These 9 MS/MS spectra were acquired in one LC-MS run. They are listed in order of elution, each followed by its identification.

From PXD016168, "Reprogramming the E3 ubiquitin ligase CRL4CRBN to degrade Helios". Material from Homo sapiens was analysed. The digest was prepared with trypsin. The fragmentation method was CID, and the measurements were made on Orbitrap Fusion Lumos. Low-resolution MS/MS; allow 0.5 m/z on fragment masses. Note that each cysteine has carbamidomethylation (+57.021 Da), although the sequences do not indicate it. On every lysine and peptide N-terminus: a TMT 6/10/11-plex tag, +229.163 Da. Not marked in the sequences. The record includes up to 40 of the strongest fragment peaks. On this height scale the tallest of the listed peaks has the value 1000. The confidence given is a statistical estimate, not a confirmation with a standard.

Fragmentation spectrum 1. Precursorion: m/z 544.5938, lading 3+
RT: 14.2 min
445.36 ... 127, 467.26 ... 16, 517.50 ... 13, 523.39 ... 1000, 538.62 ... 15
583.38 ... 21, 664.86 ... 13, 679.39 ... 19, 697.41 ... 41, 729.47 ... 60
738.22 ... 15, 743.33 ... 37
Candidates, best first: {"RPYQDM(+15.99)EYER": "90%"}
Calculated mass: 1630.7612 Da
Bond coverage: 3 of 9
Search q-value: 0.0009
Order taken from the database: R1-D5, M6-E7, Y8-E9
Interpreted peaks: 743.33 is y5; 445.36 is b5^2+; 583.38 is b7^2+; 729.47 is b9^2+

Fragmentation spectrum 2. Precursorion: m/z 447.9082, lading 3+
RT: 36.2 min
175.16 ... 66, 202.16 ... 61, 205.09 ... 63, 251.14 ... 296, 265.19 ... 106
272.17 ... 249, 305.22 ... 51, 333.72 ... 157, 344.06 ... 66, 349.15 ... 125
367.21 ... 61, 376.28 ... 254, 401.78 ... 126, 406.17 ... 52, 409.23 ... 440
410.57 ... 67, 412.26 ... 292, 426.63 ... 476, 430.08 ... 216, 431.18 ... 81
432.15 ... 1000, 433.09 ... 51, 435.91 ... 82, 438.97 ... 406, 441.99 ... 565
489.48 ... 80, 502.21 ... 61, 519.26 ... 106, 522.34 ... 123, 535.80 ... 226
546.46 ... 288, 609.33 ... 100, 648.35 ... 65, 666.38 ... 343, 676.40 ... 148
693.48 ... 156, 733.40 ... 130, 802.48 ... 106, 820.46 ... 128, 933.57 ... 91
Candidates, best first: {"DSPFGSIHPR": "99%"}
Calculated mass: 1340.7040 Da
Bond coverage: 8 of 9
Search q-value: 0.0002
Order taken from the database: D1-S2
Interpreted peaks: 175.16 is y1; 272.17 is y2; 409.23 is y3; 205.09 is y3^2+; 522.34 is y4; 609.33 is y5; 305.22 is y5^2+; 666.38 is y6; 333.72 is y6^2+; 432.15 is b2; 265.19 is b3^2+; 676.40 is b4; 733.40 is b5; 367.21 is b5^2+; 820.46 is b6; 410.57 is b6^2+; 933.57 is b7; 535.80 is b8^2+; 401.78 is b6-18^2+; 441.99 is precursor-18^3+; 433.09 is b2 13C

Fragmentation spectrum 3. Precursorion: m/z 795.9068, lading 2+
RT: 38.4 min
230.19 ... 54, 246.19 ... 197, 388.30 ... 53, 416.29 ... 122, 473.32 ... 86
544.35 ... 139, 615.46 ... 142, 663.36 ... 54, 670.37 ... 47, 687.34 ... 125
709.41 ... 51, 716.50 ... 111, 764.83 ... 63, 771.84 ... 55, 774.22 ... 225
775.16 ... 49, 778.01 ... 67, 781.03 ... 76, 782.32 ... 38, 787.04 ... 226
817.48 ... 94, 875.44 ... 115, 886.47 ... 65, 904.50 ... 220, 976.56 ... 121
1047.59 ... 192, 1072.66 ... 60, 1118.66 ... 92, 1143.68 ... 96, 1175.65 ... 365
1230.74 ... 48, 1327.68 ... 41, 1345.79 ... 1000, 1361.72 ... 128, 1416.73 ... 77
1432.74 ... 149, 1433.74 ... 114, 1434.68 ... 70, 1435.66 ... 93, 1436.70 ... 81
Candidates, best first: {"WGAATTSPAASDAR": "99%"}
Calculated mass: 1589.8001 Da
Bond coverage: 12 of 13
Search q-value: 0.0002
Order taken from the database: P8-A9
Interpreted peaks: 246.19 is y2; 687.34 is y7; 875.44 is y9; 976.56 is y10; 1047.59 is y11; 1118.66 is y12; 1175.65 is y13; 416.29 is b1; 473.32 is b2; 544.35 is b3; 615.46 is b4; 716.50 is b5; 817.48 is b6; 904.50 is b7; 1072.66 is b9; 1143.68 is b10; 1230.74 is b11; 1345.79 is b12; 1416.73 is b13; 670.37 is y7-17; 886.47 is b7-18; 1327.68 is b12-18; 388.30 is a1; 787.04 is precursor-18^2+

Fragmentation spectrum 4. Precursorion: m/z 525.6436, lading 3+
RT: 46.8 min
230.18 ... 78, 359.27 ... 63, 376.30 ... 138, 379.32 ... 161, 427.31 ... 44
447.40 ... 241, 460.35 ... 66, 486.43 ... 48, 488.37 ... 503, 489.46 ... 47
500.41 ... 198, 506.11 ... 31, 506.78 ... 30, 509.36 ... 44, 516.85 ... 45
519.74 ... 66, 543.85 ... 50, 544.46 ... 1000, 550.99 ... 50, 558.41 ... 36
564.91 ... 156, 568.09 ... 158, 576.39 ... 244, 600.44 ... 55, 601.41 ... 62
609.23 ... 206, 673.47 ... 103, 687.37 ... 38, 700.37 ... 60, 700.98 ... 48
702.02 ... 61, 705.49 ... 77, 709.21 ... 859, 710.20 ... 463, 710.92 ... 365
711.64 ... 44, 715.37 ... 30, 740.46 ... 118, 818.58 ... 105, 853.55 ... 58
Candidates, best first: {"EELRLEEAK": "99%"}
Calculated mass: 1573.9081 Da
Bond coverage: 8 of 8
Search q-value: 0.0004
Order taken from the database: none
Interpreted peaks: 376.30 is y1; 447.40 is y2; 576.39 is y3; 705.49 is y4; 818.58 is y5; 544.46 is y7^2+; 609.23 is y8^2+; 488.37 is b2; 601.41 is b3; 379.32 is b4^2+; 500.41 is b6^2+; 564.91 is b7^2+; 558.41 is y3-18; 740.46 is b4-17; 853.55 is b5-17; 460.35 is a2; 489.46 is b2 13C

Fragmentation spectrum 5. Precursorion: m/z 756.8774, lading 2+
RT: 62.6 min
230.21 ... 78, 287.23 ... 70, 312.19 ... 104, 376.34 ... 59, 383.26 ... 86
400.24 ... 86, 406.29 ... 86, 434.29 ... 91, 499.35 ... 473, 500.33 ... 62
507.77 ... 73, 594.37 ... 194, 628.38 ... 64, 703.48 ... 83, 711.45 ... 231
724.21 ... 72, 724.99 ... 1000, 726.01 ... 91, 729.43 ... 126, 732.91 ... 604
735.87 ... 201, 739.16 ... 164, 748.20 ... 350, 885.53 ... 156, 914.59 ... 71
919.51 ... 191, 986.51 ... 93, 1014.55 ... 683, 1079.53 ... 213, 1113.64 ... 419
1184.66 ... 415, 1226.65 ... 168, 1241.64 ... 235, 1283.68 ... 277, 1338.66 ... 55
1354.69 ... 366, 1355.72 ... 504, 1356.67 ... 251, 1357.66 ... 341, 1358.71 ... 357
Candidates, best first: {"GFCYQEVAGPR": "99%"}
Calculated mass: 1511.7394 Da
Bond coverage: 9 of 10
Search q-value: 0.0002
Order taken from the database: Y4-Q5
Interpreted peaks: 400.24 is y4; 499.35 is y5; 628.38 is y6; 919.51 is y8; 1079.53 is y9; 1226.65 is y10; 287.23 is b1; 434.29 is b2; 594.37 is b3; 885.53 is b5; 1014.55 is b6; 1113.64 is b7; 1184.66 is b8; 1241.64 is b9; 1338.66 is b10; 312.19 is y3-17; 383.26 is y4-17; 406.29 is a2; 729.43 is a4; 986.51 is a6; 748.20 is precursor-18^2+; 500.33 is y5 13C

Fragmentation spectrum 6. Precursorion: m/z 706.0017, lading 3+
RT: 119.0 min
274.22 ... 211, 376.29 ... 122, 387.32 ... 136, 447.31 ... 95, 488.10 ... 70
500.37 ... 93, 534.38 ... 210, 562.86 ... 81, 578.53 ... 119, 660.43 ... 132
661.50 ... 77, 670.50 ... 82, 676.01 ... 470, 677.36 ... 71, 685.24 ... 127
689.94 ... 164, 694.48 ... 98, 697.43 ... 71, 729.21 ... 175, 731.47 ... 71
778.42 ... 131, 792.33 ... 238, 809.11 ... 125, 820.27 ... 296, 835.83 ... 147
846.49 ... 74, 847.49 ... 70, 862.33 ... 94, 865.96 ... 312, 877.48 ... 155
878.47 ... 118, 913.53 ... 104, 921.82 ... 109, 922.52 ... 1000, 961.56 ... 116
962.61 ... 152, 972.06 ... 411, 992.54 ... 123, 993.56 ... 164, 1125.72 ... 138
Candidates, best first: {"MNSDTVDYDDACLIVR": "99%"}
Calculated mass: 2114.9815 Da
Bond coverage: 11 of 15
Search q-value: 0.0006
Order taken from the database: M1-D4, V15-R16
Interpreted peaks: 274.22 is y2; 387.32 is y3; 500.37 is y4; 660.43 is y5; 731.47 is y6; 846.49 is y7; 961.56 is y8; 562.86 is y9^2+; 677.36 is b4; 778.42 is b5; 877.48 is b6; 992.54 is b7; 578.53 is b8^2+; 729.21 is b11^2+; 809.11 is b12^2+; 921.82 is b14^2+; 962.61 is b15-18^2+; 447.31 is a2; 534.38 is a3

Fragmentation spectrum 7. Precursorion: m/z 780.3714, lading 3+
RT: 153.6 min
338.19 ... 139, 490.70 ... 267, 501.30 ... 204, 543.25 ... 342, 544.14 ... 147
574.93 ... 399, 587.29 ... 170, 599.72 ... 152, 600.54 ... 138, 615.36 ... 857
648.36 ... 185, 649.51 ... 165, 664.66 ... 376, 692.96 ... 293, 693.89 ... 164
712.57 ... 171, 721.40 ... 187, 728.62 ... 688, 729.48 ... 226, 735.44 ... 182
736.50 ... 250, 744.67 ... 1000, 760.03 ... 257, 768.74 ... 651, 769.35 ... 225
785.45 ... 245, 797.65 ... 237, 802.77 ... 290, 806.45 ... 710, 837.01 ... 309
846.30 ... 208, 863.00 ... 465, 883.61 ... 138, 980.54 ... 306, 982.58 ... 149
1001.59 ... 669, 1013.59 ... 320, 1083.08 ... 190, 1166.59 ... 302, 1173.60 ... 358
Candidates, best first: {"LM(+15.99)STSNTWCDLGINYYR": "99%"}
Calculated mass: 2338.0925 Da
Bond coverage: 10 of 16
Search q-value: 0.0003
Order taken from the database: L1-T7
Interpreted peaks: 338.19 is y2; 501.30 is y3; 615.36 is y4; 728.62 is y5; 785.45 is y6; 1013.59 is y8; 1173.60 is y9; 587.29 is y9^2+; 980.54 is b7; 1166.59 is b8; 721.40 is b10^2+; 806.45 is b12^2+; 863.00 is b13^2+; 1001.59 is b15^2+; 1083.08 is b16^2+; 574.93 is b8-18^2+; 712.57 is b10-18^2+; 797.65 is b12-18^2+; 729.48 is y5 13C

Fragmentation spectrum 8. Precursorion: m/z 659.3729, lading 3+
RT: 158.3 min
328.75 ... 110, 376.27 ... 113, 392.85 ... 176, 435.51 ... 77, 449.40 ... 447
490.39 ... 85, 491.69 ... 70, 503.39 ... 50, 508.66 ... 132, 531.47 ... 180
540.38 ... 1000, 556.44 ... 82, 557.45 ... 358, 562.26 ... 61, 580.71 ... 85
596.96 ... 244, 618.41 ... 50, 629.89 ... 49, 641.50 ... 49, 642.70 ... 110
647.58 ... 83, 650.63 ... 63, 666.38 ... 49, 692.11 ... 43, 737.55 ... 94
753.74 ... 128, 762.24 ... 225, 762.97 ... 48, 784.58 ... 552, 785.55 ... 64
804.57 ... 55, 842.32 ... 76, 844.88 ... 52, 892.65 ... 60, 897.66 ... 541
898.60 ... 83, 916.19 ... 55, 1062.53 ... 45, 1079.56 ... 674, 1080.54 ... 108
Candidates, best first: {"TLLVQLPDSNYNTLR": "90%"}
Calculated mass: 1975.0941 Da
Bond coverage: 7 of 14
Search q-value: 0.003
Order taken from the database: T1-L3, D8-N10, N12-R15
Interpreted peaks: 503.39 is y4; 666.38 is y5; 491.69 is y8^2+; 1079.56 is y9; 540.38 is y9^2+; 596.96 is y10^2+; 557.45 is b3; 328.75 is b4^2+; 784.58 is b5; 392.85 is b5^2+; 897.66 is b6; 449.40 is b6^2+; 737.55 is b11^2+; 1062.53 is y9-17; 531.47 is y9-18^2+; 892.65 is b14-18^2+; 898.60 is b6 13C; 1080.54 is y9 13C

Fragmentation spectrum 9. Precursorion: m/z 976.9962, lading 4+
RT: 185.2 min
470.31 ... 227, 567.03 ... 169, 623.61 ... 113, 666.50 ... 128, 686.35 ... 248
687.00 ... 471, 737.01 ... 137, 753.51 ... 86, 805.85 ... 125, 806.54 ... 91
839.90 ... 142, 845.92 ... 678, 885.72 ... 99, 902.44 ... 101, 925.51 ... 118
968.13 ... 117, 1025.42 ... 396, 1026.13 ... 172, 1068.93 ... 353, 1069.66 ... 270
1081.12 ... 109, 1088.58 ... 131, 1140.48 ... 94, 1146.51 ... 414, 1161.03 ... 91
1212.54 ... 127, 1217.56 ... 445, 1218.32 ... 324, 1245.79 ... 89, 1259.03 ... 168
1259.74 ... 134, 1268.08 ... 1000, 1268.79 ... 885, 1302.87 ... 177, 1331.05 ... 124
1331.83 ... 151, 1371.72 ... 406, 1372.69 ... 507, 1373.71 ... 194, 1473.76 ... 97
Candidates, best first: {"SQEMVTGGILGPGNHLLDSPSLTPGEYGDSPVPTPR": "90%"}
Calculated mass: 3903.9516 Da
Bond coverage: 13 of 35
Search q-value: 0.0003
Order taken from the database: S1-I9, G11-D18, P20-S21, P24-G25, G28-D29, P31-V32, P33-R36
Interpreted peaks: 470.31 is y4; 666.50 is y6; 753.51 is y7; 925.51 is y9; 1088.58 is y10; 1217.56 is y11; 1371.72 is y13; 686.35 is y13^2+; 737.01 is y14^2+; 885.72 is y17^2+; 1331.05 is y26^2+; 567.03 is b9^2+; 1245.79 is b10; 623.61 is b10^2+; 1025.42 is b18^2+; 1068.93 is b19^2+; 1161.03 is b21^2+; 1268.08 is b23^2+